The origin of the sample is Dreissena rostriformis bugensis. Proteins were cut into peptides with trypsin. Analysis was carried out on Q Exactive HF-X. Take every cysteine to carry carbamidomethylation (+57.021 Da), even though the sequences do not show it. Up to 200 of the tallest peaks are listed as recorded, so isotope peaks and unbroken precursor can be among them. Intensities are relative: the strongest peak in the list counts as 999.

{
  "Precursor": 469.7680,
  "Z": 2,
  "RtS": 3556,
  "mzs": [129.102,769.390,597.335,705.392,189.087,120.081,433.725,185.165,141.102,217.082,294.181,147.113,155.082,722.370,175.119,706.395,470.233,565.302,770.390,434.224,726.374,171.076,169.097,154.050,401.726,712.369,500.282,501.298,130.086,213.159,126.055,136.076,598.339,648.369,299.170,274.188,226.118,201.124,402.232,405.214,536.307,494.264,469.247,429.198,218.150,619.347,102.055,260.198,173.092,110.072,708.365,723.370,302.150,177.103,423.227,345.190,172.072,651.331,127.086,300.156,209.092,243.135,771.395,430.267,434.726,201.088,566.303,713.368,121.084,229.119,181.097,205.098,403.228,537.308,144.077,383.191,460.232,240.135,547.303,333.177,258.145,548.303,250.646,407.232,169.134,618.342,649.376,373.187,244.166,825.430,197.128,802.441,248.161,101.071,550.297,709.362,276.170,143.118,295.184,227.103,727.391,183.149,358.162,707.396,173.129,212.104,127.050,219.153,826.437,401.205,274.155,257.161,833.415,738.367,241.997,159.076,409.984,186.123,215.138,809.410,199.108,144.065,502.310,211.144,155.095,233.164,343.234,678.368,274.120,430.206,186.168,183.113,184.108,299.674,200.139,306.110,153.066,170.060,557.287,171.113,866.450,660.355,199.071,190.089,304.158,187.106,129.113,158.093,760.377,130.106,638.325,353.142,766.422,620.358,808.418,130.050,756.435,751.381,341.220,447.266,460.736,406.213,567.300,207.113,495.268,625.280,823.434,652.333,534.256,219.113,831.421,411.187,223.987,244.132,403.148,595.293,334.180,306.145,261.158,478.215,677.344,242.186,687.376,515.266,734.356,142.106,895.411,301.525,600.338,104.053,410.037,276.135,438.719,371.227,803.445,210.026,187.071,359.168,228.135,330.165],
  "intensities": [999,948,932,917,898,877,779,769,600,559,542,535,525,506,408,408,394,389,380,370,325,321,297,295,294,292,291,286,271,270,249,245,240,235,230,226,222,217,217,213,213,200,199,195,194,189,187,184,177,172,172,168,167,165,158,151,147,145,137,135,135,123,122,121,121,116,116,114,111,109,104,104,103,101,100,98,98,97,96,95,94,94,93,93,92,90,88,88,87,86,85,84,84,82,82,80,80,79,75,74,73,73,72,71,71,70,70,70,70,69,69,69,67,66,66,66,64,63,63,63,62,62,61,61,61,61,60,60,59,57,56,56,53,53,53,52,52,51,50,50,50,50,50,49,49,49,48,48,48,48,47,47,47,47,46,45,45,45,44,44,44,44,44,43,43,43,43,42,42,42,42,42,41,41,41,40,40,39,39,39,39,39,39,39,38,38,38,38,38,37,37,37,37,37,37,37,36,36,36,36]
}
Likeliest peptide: LVEPPEVR (confidence 99%)
Precursor mass error: -2.0 ppm
Explained intensity: 16%
Backbone bonds with an ion: 6 of 7
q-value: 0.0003
Protein: Cation efflux protein transmembrane domain-containing protein (DPMN_083760, A0A9D4BI02)
Marked peaks:
102.055  E immonium
129.113  R immonium
158.093  y1-NH3
175.119  y1
185.165  a2
186.168  a2 isotope
213.159  b2
250.646  y4 2+
257.161  y2-NH3
274.188  y2
299.170  y5 2+
299.674  y5 2+ isotope
403.228  y3
500.282  y4
536.307  b5
537.308  b5 isotope
597.335  y5
598.339  y5 isotope
708.365  y6-H2O
709.362  y6-H2O isotope
726.374  y6
808.418  y7-NH3